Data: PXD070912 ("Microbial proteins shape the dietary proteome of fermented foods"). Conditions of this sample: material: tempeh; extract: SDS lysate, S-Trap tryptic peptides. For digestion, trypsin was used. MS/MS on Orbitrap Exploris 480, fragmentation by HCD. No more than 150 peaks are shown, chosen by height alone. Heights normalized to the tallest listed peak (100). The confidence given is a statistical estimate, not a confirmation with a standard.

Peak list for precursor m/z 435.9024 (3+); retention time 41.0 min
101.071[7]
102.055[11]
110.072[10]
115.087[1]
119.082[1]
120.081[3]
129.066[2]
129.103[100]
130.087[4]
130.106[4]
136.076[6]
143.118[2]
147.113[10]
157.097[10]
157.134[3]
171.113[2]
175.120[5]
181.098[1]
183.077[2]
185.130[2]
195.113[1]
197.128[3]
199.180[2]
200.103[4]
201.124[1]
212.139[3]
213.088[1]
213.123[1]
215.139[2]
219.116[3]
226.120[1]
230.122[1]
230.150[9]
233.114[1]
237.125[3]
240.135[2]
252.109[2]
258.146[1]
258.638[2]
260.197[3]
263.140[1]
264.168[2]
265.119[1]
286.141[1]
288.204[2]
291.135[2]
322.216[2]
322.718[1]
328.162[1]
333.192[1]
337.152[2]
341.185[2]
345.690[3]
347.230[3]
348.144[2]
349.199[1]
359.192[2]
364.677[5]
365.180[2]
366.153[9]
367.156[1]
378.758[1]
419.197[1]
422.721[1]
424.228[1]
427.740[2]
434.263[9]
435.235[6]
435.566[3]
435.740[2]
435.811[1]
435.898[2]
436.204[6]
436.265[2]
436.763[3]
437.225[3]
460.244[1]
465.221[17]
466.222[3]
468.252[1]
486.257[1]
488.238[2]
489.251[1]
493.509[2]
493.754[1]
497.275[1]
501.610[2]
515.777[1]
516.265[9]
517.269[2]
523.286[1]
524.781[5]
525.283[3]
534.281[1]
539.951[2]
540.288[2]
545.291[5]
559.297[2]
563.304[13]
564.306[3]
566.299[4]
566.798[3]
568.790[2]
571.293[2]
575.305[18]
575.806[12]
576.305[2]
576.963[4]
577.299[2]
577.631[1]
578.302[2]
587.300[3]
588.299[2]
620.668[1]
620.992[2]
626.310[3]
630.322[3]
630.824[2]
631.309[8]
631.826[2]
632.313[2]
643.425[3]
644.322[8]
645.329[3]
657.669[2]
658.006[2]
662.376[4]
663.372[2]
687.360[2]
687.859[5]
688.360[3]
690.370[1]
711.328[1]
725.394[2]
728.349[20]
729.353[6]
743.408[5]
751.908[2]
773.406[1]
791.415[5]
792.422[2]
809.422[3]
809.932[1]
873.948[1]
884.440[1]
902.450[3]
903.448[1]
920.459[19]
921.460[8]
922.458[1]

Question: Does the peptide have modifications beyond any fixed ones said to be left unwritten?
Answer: Negative.

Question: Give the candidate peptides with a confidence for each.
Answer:
  GVTKEEVESSLK (99%)

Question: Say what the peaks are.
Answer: 102.055: immonium E, 129.103: a2, 130.087: y1-NH3, 130.106: a2 isotope, 147.113: y1, 157.097: b2, 201.124: internal VT, 230.150: a3, 240.135: b3-H2O, 258.146: b3, 260.197: y2, 341.185: internal TKE-H2O, 347.230: y3, 359.192: internal TKE, 434.263: y4, 486.257: internal KEEV, 488.238: internal TKEE, 497.275: b5-H2O, 515.777: y9-H2O^2, 516.265: y9-NH3^2, 524.781: y9^2, 525.283: y9^2 isotope, 545.291: y5-H2O, 563.304: y5, 564.306: y5 isotope, 566.299: y10-H2O^2, 566.798: y10-H2O^2 isotope, 571.293: b11-H2O^2, 575.305: y10^2, 575.806: y10^2 isotope, 576.305: y10^2 2nd isotope, 626.310: b6-H2O, 644.322: b6, 645.329: b6 isotope, 662.376: y6, 773.406: y7-H2O, 791.415: y7, 792.422: y7 isotope, 902.450: y8-H2O, 903.448: y8-H2O isotope, 920.459: y8, 921.460: y8 isotope, 922.458: y8 2nd isotope